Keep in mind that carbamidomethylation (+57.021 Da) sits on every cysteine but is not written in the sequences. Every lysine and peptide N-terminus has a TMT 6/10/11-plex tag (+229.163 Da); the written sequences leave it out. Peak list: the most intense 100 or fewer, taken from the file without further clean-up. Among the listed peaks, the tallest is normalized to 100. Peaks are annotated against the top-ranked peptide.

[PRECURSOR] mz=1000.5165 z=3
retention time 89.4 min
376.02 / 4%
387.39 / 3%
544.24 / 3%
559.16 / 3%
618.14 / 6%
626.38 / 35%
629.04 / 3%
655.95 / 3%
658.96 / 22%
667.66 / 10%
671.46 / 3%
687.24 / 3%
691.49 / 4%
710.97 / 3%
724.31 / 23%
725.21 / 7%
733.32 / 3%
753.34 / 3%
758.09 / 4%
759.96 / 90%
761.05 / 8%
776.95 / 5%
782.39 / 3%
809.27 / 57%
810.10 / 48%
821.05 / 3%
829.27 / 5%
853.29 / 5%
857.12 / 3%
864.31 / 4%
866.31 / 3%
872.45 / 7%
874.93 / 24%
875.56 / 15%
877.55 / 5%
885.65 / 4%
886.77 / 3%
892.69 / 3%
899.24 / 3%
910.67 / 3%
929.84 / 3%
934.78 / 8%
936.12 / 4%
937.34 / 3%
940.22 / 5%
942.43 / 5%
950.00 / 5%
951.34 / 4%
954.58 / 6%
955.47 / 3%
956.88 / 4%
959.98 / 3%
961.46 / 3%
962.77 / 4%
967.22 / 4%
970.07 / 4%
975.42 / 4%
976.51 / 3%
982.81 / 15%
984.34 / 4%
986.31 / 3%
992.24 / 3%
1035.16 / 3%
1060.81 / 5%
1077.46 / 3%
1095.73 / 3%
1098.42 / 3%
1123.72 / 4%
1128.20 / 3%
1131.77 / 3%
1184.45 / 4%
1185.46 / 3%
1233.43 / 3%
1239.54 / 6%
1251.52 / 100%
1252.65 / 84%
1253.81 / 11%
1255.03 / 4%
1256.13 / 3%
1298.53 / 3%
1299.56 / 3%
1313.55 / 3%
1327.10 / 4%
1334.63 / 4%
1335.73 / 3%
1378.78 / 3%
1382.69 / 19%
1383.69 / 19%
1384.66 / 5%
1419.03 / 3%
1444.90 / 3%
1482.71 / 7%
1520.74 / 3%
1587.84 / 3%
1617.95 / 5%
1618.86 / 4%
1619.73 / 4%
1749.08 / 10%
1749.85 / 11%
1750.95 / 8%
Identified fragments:
687.24  y(6)
942.43  y(9)
1251.52  y(12)
626.38  y(12)++
1382.69  y(13)
776.95  y(15)++
1334.63  b(10)
667.66  b(10)++
724.31  b(11)++
759.96  b(12)++
1617.95  b(13)
809.27  b(13)++
1749.08  b(14)
874.93  b(14)++
1252.65  y(12) isotope
1335.73  b(10) isotope
1383.69  y(13) isotope
1618.86  b(13) isotope
Putative IDs:
- SVLEDMEDSVLAVMPPDIAAEAQALR, probability 90%
Elemental formula: C126[13C]4H216N31[15N]O44S2; Monoisotopic mass: 2998.5194 Da; Intensity explained: 55%; Bond coverage: 7 of 25; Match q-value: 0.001; Taxon: Homo sapiens; Order taken from the database: S1-V10, P15-D17, I18-A20, E21-R26

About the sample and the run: Species sampled: Homo sapiens. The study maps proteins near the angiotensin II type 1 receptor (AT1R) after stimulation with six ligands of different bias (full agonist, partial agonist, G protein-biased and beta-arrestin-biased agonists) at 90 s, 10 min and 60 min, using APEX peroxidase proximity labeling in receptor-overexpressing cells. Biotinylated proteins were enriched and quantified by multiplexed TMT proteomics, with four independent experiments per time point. Sample conditions: material: cells (streptavidin-enriched proximity-labeled proteins); genotype: doxycycline-inducible AT1R-APEX overexpression; extract: biotin-streptavidin enrichment; method: TMT multiplexed labeling, Orbitrap. Peptides were generated by digestion with trypsin. Method used for fragmentation: CID. Fragments were measured at unit resolution, so match them within 0.5 m/z.